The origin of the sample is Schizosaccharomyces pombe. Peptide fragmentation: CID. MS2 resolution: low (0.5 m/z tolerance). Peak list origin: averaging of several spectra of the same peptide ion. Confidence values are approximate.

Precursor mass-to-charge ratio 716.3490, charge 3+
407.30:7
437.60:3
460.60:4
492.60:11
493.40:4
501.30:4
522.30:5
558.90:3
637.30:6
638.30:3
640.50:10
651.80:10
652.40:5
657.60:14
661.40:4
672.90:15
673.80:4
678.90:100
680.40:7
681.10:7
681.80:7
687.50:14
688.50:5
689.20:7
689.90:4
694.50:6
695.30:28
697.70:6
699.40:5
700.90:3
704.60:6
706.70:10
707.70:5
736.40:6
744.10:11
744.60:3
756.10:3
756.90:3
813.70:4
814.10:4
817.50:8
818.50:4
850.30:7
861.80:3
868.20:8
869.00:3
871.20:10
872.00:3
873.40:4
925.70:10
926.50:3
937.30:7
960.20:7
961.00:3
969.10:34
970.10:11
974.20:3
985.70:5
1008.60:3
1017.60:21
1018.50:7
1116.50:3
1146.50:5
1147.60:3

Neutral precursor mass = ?
2146.025 Da, obtained as 3 × (m/z − 1.00728).

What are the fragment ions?
407.30 [y3], 522.30 [y4], 637.30 [y5], 736.40 [y6], 873.40 [y7], 1116.50 [y9], 558.90 [y9(2+)], 651.80 [y11(2+)], 687.50 [y12(2+)], 744.10 [y13(2+)], 925.70 [y16(2+)], 969.10 [y17(2+)], 1017.60 [y18(2+)], 678.90 [y18(3+)], 661.40 [b6], 1146.50 [b11], 706.70 [b13(2+)], 871.20 [b16(2+)], 640.50 [y17-H2O(3+)], 638.30 [y5 13C], 1147.60 [b11 13C]

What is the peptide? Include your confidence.
IPSDTFLASVDQHVDDLM[Oxidation]K (99%)

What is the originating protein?
Dual specificity phosphatase ibp1 (ibp1, Q8WZK3), residues 44 to 62.

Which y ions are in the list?
y3, y4, y5, y6, y7, y9, y11, y12, y13, y16, y17 and y18.